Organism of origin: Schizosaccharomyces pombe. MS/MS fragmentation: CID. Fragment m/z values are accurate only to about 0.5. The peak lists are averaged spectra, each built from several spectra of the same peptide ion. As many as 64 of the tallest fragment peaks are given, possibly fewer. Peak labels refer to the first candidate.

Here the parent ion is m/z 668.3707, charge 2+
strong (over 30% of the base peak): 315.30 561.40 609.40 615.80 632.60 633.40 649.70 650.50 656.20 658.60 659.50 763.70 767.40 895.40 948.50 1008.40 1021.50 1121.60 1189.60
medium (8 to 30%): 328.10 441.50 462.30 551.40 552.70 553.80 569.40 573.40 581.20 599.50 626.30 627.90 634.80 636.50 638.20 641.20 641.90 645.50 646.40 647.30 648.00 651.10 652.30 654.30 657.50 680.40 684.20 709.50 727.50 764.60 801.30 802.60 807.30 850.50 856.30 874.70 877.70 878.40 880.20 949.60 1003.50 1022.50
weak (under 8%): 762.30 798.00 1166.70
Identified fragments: y3 (315.30); b3 (328.10); b4 (441.50); y4 (462.30); b5-H2O (551.40); y10 2+ (561.40); b5 (569.40); y5 (609.40); b6 (656.20); y6 (680.40); b7-H2O (709.50); b7 (727.50); y7 (767.40); y8-NH3 (878.40); y8 (895.40); b9-H2O (1003.50); y9 (1008.40); b9 (1021.50); b9 iso1 (1022.50); y10 (1121.60); b11 (1189.60)
Plausible peptides: {"TILLQSAFM[+15.9949]PAK": "firm, 99%"}
Calculated monoisotopic mass: 1334.7268 Da
Intensity explained: 42%
Protein: Decaprenyl-diphosphate synthase subunit 2 (dlp1, O13851)
Residues: 200-211